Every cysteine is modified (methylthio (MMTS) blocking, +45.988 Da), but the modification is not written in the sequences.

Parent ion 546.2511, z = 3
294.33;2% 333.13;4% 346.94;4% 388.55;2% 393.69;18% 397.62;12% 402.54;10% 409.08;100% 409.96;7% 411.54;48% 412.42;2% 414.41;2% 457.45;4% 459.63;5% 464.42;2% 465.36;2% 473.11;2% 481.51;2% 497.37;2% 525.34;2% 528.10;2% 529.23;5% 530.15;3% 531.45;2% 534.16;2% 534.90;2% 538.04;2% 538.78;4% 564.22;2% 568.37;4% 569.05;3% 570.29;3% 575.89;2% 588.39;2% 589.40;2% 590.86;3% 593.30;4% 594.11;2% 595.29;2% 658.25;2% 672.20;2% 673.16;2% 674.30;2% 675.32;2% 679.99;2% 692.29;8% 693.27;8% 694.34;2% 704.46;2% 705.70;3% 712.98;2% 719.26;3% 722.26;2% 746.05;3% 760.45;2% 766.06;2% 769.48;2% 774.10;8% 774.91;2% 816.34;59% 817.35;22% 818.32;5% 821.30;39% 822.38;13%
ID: VKGEDYEPCLYFK
Probability: 99%
Modifications: only the fixed ones | Elemental formula: C75H109N15O22S2 | Calculated mass: 1635.7313 Da | Error: +0.1 ppm | Share of listed intensity explained: 66% | Protein match: Cytochrome c oxidase subunit (BEMITA_LOCUS4283, A0A9P0A614) | Location: 47-59 | Organism: Bemisia tabaci | Residues the ladder does not order: V1-D5, Y11-K13
Matched peaks: b7-18^2 or b7-17^2 at 402.54 | y6^2 at 409.08 | b7^2 at 411.54 | b5 at 529.23 | b9^2 at 534.16 | y4 at 570.29 | b10^2 at 590.86 | b6-18 at 674.30 | b6 at 692.29 | y5 at 719.26 | y6 at 816.34 | y6 isotope at 817.35 | b7 at 821.30 | b7 isotope at 822.38

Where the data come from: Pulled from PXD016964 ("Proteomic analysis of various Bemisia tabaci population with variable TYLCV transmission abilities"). Biological source: Bemisia tabaci. Sample conditions: material: whole adult insects; medium: cotton seedlings. Protein digestion was performed with trypsin. MS/MS acquired on LTQ Orbitrap Velos. Low-resolution MS/MS; allow 0.5 m/z on fragment masses.